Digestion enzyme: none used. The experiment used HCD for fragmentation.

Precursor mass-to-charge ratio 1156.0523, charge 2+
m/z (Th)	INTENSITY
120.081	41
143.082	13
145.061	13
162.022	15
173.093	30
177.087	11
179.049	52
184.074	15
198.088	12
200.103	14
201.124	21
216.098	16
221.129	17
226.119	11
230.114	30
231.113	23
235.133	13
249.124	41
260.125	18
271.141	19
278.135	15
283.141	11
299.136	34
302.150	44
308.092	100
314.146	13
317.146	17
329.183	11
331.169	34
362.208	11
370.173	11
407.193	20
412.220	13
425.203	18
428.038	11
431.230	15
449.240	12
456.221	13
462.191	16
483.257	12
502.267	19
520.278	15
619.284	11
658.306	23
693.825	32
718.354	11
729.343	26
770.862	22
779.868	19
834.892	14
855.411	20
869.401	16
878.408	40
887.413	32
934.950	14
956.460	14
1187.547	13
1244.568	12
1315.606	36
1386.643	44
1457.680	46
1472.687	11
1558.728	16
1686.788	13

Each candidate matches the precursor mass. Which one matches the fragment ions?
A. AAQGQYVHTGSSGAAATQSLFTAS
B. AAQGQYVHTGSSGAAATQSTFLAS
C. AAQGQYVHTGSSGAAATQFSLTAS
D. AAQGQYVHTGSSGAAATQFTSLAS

Option A, AAQGQYVHTGSSGAAATQSLFTAS. A count of matched b and y ions gives 22 for A, 20 for B, 20 for C and 19 for D.

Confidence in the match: 99%
Marked peaks:
177.087  y2
278.135  y3
425.203  y4
143.082  b2
271.141  b3
456.221  b5
619.284  b6
718.354  b7
855.411  b8
956.460  b9
1187.547  b12
1244.568  b13
1315.606  b14
658.306  b14++
1386.643  b15
693.825  b15++
1457.680  b16
729.343  b16++
1558.728  b17
779.868  b17++
1686.788  b18
887.413  b19++
260.125  y3-H2O
407.193  y4-H2O
520.278  y5-H2O
770.862  b17-H2O++
834.892  b18-H2O++
878.408  b19-H2O++
934.950  b20-H2O++
145.061  int GS
173.093  int AT
198.088  int QS-H2O
200.103  int AQ
201.124  int SL
216.098  int QS
221.129  int FT-CO
230.114  int TQ
231.113  int FT-H2O
249.124  int FT
299.136  int TQS-H2O
314.146  int QGQ
317.146  int TQS
329.183  int QSL
362.208  int LFT
449.240  int SLFT
120.081  imm(F)